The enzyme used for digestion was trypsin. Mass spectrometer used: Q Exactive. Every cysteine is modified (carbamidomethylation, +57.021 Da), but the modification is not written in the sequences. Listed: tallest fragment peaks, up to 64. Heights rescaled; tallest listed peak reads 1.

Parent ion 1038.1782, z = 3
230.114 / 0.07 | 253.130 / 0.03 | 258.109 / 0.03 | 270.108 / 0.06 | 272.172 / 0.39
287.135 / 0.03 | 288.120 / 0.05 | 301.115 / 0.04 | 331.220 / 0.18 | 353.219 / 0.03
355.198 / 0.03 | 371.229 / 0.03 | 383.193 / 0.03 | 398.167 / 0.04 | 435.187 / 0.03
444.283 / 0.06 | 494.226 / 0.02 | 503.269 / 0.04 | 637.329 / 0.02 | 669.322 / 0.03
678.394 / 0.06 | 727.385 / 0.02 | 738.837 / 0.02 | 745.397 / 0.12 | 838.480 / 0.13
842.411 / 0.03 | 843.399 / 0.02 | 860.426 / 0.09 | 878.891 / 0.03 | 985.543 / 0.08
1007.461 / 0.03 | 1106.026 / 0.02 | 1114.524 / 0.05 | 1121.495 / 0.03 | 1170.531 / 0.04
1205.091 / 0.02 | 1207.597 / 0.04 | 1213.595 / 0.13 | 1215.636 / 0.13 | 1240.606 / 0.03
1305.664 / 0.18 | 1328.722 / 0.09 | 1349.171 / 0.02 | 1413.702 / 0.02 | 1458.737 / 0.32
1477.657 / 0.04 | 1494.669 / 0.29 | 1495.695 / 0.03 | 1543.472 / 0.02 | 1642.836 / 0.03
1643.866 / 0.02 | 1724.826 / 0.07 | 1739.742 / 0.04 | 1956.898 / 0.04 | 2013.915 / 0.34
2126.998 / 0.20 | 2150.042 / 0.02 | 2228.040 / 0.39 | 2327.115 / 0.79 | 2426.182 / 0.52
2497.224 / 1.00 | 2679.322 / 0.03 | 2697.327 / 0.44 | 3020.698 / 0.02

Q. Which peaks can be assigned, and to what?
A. internal TQ at 230.114, internal EQ at 258.109, b3-H2O at 270.108, b3 at 288.120, y2 at 331.220, internal SLAV at 371.229, b4-H2O at 398.167, y4 at 503.269, b7-H2O at 669.322, y6-H2O at 727.385, y12-H2O^2+ at 738.837, y6 at 745.397, y7-H2O at 842.411, y7-NH3 at 843.399, y7 at 860.426, y14^2+ at 878.891, y17^2+ at 1007.461, y19^2+ at 1114.524, y9-NH3 at 1121.495, y21-NH3^2+ at 1205.091, y21^2+ at 1213.595, y22-NH3^2+ at 1240.606, y23^2+ at 1305.664, y24^2+ at 1349.171, y12-NH3 at 1477.657, y12 at 1494.669, y14-NH3 at 1739.742, y16 at 1956.898, y17 at 2013.915, y18 at 2126.998, y19 at 2228.040, y20 at 2327.115, y21 at 2426.182, y22 at 2497.224, y24-H2O at 2679.322, y24 at 2697.327

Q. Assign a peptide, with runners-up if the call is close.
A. GETQSLAVVTLGTVFDEQVYDDIEGDRR, 0.99
Probable second peptide in the scan: GNEMTDVLTEFPQLIDPR/2 at m/z 1038.01, with y2 at 272.172, b3 at 301.115, y7 at 838.480, y8 at 985.543, y10 at 1215.636, y11 at 1328.722, y14 at 1643.866